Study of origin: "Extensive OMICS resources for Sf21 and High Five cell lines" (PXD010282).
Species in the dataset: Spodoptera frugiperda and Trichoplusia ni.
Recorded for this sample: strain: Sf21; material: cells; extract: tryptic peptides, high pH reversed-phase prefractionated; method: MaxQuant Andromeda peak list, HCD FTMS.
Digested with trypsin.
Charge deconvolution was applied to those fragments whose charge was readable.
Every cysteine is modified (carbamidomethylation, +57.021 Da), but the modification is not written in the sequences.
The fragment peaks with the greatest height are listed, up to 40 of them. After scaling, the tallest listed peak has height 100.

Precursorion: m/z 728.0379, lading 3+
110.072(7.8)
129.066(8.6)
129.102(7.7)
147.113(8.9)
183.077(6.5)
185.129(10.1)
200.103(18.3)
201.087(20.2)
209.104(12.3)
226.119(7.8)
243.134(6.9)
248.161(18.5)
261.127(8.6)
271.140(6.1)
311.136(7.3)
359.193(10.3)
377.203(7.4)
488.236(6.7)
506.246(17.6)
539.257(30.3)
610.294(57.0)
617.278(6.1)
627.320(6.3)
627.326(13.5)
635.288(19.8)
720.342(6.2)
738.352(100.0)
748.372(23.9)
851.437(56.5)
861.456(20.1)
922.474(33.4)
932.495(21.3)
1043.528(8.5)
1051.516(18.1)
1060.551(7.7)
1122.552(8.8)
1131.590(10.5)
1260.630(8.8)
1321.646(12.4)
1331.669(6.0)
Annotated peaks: 147.113 y1, 248.161 y2, 377.203 y3, 506.246 y4, 635.288 y5, 748.372 y6, 861.456 y7, 932.495 y8, 1060.551 y9, 1131.590 y10, 1260.630 y11, 1331.669 y12, 209.104 b2, 539.257 b6, 610.294 b7, 738.352 b8, 851.437 b9, 922.474 b10, 1051.516 b11, 1122.552 b12, 1321.646 b14, 129.102 y1-H2O, 359.193 y3-H2O, 488.236 y4-H2O, 617.278 y5-H2O, 1043.528 y9-NH3, 261.127 b6-H2O++, 720.342 b8-H2O, 129.066 int. GA, 183.077 int. AE-H2O, 185.129 int. LA, 200.103 int. AQ, 201.087 int. AE, 243.134 int. LE, 271.140 int. AQA, 110.072 imm H
Plausible peptides:
#1 HAATTGAQLAEAQALLEEETK	0.99
Mass error: +0.2 ppm | Share of listed intensity explained: 95% | Bond coverage: 16 of 20 | Taxon: Spodoptera frugiperda | Order not fixed by the main ion series: H1-A2, A3-G6